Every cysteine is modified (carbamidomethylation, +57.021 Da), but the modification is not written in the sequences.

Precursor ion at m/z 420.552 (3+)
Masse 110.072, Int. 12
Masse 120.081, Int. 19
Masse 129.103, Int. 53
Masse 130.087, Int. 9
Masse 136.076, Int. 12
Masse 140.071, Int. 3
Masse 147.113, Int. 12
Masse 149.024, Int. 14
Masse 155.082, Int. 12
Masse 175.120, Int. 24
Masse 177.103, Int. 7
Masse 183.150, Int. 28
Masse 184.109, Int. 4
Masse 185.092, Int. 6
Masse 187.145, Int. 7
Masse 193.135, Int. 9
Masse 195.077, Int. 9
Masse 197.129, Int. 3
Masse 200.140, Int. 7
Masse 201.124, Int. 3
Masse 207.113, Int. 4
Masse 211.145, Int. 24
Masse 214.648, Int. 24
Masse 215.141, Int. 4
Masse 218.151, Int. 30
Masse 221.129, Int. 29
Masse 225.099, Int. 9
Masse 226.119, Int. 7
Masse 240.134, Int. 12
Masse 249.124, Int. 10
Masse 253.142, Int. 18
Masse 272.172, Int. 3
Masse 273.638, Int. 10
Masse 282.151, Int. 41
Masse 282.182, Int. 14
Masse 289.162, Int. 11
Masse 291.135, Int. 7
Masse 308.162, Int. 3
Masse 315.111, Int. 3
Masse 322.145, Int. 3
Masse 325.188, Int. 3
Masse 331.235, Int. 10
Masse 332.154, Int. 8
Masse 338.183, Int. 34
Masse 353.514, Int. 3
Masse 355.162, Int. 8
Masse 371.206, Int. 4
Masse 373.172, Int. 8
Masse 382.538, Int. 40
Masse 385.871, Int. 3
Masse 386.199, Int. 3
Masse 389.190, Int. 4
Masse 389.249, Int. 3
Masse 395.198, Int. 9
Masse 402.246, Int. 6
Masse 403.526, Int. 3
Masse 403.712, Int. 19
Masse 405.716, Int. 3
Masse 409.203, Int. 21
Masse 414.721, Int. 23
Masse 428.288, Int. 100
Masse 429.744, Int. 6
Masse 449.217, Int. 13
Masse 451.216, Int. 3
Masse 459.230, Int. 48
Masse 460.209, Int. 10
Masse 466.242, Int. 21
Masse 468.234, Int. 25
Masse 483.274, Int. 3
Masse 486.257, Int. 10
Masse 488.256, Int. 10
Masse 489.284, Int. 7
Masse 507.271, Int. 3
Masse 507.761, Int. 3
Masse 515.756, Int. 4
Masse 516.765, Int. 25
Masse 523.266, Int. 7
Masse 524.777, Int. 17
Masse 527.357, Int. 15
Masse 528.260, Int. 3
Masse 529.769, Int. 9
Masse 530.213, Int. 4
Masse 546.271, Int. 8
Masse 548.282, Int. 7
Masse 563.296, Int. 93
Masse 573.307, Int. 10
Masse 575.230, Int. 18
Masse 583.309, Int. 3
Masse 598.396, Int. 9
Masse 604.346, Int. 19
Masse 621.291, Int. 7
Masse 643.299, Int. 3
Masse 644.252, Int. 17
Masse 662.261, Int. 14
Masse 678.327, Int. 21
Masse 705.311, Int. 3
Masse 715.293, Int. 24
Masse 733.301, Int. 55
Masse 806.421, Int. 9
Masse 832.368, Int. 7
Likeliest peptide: NPLQ(deam)KDPQYR
Conf.: 99%
PTMs: deamidation on Q4
Bonds covered: 9 of 9
Measured neutral mass: 1258.634 Da
Fragment matches:
* 136.076 = imm. Y
* 175.120 = y1
* 184.109 = a2
* 195.077 = b2-NH3
* 273.638 = y4-NH3++
* 282.151 = y4++
* 308.162 = b3-NH3
* 325.188 = b3
* 338.183 = y2
* 373.172 = internal Q(deam)KD
* 382.538 = y9+++
* 389.190 = b7-NH3++
* 395.198 = y6-NH3++
* 403.712 = y6++
* 449.217 = y3-NH3
* 459.230 = y7-H2O++
* 466.242 = y3
* 468.234 = y7++
* 486.257 = internal LQ(deam)KD
* 524.777 = y8++
* 546.271 = y4-NH3
* 563.296 = y4
* 573.307 = y9++
* 583.309 = internal PLQ(deam)KD
* 678.327 = y5
* 806.421 = y6

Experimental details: Organism(s): Homo sapiens. Protein digestion was performed with trypsin. Fragmented using HCD.